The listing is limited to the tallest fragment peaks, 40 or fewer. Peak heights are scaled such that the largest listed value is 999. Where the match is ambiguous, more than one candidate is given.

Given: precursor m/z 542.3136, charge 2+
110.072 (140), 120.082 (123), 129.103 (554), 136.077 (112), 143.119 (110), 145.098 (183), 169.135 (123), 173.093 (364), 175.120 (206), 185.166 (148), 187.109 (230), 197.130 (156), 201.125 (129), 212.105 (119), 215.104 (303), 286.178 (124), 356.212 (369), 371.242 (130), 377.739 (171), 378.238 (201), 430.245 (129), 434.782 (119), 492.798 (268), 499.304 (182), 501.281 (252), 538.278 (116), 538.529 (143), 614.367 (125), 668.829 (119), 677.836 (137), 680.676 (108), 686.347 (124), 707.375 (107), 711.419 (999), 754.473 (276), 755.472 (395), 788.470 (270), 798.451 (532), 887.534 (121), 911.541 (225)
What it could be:
1) TALSPLASPAR	99%
Elemental formula: C47H82N14O15; Monoisotopic mass: 1082.6084 Da; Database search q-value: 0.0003; Neutral mass: 1082.613 Da; Residues whose order the peaks leave open: T1-A2, S8-A10
Peak labels: y1 = 175.12, y4 = 430.25, y5 = 501.28, y6 = 614.37, y7 = 711.42, y7++ = 356.21, y8 = 798.45, y9 = 911.54, b2 = 173.09, b3 = 286.18, a2 = 145.10, LS internal = 201.13

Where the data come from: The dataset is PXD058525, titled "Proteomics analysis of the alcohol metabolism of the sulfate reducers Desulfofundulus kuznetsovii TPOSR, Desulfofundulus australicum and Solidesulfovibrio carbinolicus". Proteolytic enzyme: trypsin. Instrument: Orbitrap Exploris 480; fragmentation: HCD.